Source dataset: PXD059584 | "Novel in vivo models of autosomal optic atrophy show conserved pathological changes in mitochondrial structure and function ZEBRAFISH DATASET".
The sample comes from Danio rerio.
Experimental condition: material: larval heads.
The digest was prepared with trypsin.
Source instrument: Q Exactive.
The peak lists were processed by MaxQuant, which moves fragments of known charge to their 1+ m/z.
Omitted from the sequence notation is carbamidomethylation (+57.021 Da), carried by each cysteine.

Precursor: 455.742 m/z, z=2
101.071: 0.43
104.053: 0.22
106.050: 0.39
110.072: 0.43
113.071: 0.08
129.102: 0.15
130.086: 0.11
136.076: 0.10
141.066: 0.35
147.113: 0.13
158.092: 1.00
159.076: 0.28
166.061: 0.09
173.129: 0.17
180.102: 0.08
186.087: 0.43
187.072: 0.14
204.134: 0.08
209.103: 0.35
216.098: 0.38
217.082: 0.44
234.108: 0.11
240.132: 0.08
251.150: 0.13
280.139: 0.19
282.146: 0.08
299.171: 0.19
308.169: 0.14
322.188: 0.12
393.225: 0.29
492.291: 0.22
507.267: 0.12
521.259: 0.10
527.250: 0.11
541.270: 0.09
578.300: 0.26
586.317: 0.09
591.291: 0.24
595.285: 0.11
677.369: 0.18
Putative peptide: NALAHAVQS (0.99)
Elemental formula: C38H63N13O13 | Monoisotopic mass: 909.4668 Da | Backbone bonds with an ion: 7 of 8 | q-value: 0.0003 | Precursor neutral mass: 909.469 Da | Order taken from the database: N1-A2
Assigned peaks:
101.071  Imm-Q
106.050  y1
110.072  Imm-H
158.092  a2
186.087  b2
209.103  int(AH)
216.098  y2-18
217.082  y2-17
234.108  y2
280.139  int(AHA)
282.146  b3-17
299.171  b3
308.169  int(HAV)
322.188  int(LAH)
393.225  int(ALAH)
507.267  b5
541.270  y5
578.300  b6
595.285  y6-17
677.369  b7